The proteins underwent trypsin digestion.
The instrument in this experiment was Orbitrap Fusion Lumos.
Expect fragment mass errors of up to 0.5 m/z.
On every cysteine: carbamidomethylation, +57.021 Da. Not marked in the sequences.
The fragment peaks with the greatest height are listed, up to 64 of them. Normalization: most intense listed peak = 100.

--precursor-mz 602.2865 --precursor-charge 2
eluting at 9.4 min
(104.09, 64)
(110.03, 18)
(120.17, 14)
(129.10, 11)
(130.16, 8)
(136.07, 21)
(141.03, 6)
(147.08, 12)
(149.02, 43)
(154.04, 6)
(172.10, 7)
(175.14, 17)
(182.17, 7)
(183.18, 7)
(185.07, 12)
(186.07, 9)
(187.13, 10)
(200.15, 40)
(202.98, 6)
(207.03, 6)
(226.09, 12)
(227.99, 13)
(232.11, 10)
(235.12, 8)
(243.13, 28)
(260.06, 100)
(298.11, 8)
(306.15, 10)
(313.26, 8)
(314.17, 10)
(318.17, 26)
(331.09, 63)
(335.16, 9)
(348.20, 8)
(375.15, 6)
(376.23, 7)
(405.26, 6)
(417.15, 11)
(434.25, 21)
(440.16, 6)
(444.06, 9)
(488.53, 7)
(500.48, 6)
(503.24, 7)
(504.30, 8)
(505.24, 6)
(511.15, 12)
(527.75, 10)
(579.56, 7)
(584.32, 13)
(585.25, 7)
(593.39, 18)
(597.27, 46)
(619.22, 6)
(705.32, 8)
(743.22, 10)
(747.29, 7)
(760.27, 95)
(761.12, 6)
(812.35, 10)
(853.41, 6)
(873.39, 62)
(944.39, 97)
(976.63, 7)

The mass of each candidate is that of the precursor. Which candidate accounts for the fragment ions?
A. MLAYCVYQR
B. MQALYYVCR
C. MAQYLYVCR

MQALYYVCR, choice B.

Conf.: almost certain, 99%
Identified fragments: imm. Y 136.07 | y1 175.14 | a2 232.11 | b2-NH3 243.13 | b2 260.06 | b3-NH3 314.17 | y2-NH3 318.17 | b3 331.09 | y2 335.16 | y3-NH3 417.15 | y3 434.25 | b4 444.06 | precursor-H2O++ 593.39 | y4 597.27 | y5-NH3 743.22 | y5 760.27 | y5 isotope 761.12 | y6 873.39 | y7 944.39